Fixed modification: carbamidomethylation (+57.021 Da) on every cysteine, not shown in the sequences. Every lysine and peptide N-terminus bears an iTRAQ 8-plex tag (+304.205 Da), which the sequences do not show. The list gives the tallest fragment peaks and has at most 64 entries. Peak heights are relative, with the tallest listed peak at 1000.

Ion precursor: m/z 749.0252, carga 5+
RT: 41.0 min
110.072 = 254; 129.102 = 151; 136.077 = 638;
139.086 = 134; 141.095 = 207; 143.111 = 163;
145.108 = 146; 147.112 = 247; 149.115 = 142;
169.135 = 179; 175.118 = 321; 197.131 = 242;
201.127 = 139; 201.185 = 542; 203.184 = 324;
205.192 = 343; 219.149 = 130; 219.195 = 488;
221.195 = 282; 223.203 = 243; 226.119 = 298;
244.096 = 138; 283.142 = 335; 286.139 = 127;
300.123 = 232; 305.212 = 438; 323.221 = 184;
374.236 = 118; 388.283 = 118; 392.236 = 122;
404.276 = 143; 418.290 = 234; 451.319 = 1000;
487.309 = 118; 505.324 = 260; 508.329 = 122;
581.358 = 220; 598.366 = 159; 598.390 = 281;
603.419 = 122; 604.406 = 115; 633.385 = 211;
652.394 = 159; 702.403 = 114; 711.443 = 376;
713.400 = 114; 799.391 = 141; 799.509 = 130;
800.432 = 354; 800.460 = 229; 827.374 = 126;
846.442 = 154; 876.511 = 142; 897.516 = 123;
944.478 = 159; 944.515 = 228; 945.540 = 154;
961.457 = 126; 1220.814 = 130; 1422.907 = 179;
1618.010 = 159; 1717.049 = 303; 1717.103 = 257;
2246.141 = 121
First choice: SLQSVGLKPVVPQGSYFFVADISDFK
Confidence in the match: probable
Modified residues: only the fixed ones
Explained intensity: 33%
Backbone bonds with an ion: 10 of 25
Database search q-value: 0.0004
From protein: Aminotransferase class I/classII large domain-containing protein (KYAT1, A0ABI8AII4)
Residues: 358-383
Organism: Felis catus
Residues the ladder does not order: S1-L2, S4-G6, L7-K8, P9-V10, P12-I22
Marked peaks:
136.077	imm(Y)
286.139	int. VAD
305.212	whole tag
451.319	y1
487.309	b2-H2O
505.324	b2
581.358	y2-NH3
598.390	y2
633.385	b3
702.403	b4-H2O
711.443	b8(2+)
713.400	y3
800.432	y4
876.511	b6
1618.010	b10
1717.103	b11

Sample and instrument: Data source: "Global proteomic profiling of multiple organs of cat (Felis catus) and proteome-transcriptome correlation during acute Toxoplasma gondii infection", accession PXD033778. Source species: Felis catus. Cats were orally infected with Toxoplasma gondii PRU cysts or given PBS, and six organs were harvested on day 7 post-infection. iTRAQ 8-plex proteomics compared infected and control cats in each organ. The sample: time: 7 days post-infection. enzyme=trypsin. These spectra were measured on TripleTOF 5600.